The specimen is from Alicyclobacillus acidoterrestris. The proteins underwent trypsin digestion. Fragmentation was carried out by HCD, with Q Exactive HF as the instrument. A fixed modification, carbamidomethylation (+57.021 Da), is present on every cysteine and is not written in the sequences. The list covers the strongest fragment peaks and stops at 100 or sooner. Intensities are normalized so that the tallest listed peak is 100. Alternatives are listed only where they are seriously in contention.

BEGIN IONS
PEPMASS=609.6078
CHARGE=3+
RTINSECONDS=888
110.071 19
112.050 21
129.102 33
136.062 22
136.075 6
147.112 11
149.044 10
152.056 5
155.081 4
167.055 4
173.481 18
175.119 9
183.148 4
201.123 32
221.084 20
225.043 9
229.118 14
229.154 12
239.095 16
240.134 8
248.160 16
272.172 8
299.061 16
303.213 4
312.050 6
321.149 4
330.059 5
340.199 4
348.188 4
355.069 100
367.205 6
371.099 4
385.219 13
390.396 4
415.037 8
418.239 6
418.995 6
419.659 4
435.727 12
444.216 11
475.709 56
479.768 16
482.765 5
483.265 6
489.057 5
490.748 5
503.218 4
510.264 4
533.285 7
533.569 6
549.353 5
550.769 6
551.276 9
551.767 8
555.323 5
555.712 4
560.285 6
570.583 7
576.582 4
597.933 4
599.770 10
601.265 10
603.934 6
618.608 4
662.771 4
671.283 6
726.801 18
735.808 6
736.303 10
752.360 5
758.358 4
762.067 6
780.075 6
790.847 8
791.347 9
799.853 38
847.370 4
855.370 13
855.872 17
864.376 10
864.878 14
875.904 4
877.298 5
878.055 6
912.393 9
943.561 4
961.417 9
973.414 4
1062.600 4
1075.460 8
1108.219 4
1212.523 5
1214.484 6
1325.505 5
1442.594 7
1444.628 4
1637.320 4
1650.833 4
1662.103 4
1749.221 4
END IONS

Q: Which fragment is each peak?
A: {"147.112": "y1", "248.160": "y2", "385.219": "y3", "555.323": "y5", "912.393": "y7", "1075.460": "y8", "1212.523": "y9", "671.283": "y10++", "735.808": "y11++", "799.853": "y12++", "533.569": "y12+++", "864.376": "y13++", "576.582": "y13+++", "229.118": "b2", "752.360": "b6", "1442.594": "b11", "129.102": "y1-H2O", "367.205": "y3-H2O", "662.771": "y10-NH3++", "726.801": "y11-H2O++", "790.847": "y12-H2O++", "791.347": "y12-NH3++", "855.370": "y13-H2O++", "855.872": "y13-NH3++", "1325.505": "b10-H2O", "201.123": "a2", "603.934": "prec-NH3+++", "110.071": "H immonium", "136.075": "Y immonium", "864.878": "y13++ isotope"}

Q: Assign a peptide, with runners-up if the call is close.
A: VEKEEHYY(ph)NAVHTK
Match probability: 0.90
Competing matches: VEKEEHY(ph)YNAVHTK - 0.05